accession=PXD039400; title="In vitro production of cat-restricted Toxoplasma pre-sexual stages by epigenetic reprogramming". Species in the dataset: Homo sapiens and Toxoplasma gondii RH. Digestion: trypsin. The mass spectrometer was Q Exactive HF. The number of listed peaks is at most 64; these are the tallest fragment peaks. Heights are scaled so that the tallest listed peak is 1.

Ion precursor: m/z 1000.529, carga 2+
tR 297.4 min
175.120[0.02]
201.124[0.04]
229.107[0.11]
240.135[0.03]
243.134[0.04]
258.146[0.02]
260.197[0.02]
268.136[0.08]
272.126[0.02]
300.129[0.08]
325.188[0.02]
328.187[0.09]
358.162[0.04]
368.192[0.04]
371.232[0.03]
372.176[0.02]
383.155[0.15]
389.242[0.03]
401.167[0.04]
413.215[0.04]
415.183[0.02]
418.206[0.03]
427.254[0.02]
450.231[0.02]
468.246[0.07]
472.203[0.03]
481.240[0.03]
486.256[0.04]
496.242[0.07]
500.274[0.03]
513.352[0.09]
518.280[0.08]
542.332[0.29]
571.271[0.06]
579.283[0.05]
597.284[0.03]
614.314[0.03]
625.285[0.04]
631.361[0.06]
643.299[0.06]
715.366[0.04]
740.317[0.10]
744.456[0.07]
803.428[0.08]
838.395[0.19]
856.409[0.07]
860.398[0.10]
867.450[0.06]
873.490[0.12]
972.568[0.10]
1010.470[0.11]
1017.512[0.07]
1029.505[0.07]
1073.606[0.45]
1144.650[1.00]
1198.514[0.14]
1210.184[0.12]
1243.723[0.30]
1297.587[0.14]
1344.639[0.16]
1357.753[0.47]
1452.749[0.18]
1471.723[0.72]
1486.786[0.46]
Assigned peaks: y2 = 260.197, y3 = 389.242, y4 = 518.280, y5 = 631.361, y6 = 744.456, y7 = 873.490, y8 = 972.568, y9 = 1073.606, y10 = 1144.650, y11 = 1243.723, y12 = 1357.753, y13 = 1486.786, b4 = 401.167, b6 = 643.299, b8 = 856.409, y3-H2O = 371.232, y4-H2O = 500.274, b4-H2O = 383.155, b5-H2O = 496.242, b6-H2O = 625.285, b7-NH3 = 740.317, b8-H2O = 838.395, b10-H2O = 1010.470, a3 = 258.146, internal TV = 201.124, internal LE = 243.134, internal GVD = 272.126, internal VDL = 328.187, internal DLE = 358.162, internal LEE = 372.176, internal DLEN = 472.203
Possible sequences:
  EGVDLENVATVELLEELK [confident]
Modifications: none
Chemical formula: C87H146N20O33
Monoisotopic mass: 1999.0361 Da
Intensity explained: 59%
Bond coverage: 13 of 17
Protein's organism: Toxoplasma gondii
Order not fixed by the main ion series: E1-D4, L17-K18